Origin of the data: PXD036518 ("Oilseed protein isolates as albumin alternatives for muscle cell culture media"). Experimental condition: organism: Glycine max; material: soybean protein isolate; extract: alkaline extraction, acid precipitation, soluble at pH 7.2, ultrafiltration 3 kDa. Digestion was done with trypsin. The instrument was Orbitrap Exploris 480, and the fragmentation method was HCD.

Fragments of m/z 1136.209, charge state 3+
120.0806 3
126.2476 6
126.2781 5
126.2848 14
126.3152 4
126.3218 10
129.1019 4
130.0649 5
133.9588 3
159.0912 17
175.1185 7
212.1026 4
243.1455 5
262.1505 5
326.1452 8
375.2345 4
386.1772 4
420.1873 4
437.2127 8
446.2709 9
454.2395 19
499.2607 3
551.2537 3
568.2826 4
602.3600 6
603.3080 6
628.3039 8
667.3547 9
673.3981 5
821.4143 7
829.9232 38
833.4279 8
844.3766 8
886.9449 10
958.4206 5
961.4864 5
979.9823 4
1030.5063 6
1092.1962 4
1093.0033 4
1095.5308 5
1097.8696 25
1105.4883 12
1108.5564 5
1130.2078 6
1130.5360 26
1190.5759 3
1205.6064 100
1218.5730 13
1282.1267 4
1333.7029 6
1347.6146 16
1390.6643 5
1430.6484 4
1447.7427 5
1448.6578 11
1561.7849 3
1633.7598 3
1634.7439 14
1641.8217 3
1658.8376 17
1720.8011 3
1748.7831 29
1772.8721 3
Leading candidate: DNRIESEGGFIETWNPNNKPFQC(+57.02)AGVALSR (0.99)
PTMs: carbamidomethylation on C23; Monoisotopic mass: 3405.6160 Da; Order not shown by the fragments: N2-R3, S6-E7, G25-V26
Matched peaks:
y1	175.1185
y2	262.1505
y3	375.2345
y4	446.2709
y6	602.3600
y7	673.3981
y8	833.4279
y9	961.4864
y10	1108.5564
y11	1205.6064
y11++	603.3080
y12	1333.7029
y12++	667.3547
y13	1447.7427
y14	1561.7849
y15	1658.8376
y15++	829.9232
y16	1772.8721
y16++	886.9449
y17++	979.9823
y18++	1030.5063
y23++	1282.1267
y29+++	1097.8696
b3	386.1772
b4	499.2607
b5	628.3039
b7	844.3766
b9	958.4206
b10	1105.4883
b11	1218.5730
b12	1347.6146
b13	1448.6578
b14	1634.7439
b15	1748.7831
y15-NH3	1641.8217
y15-NH3++	821.4143
b13-H2O	1430.6484
b19-NH3++	1093.0033
a11	1190.5759
p-H2O+++	1130.2078
p-NH3+++	1130.5360
internal NP	212.1026
internal NK	243.1455
internal NPN	326.1452
internal PNNK	454.2395
immonium F	120.0806
immonium W	159.0912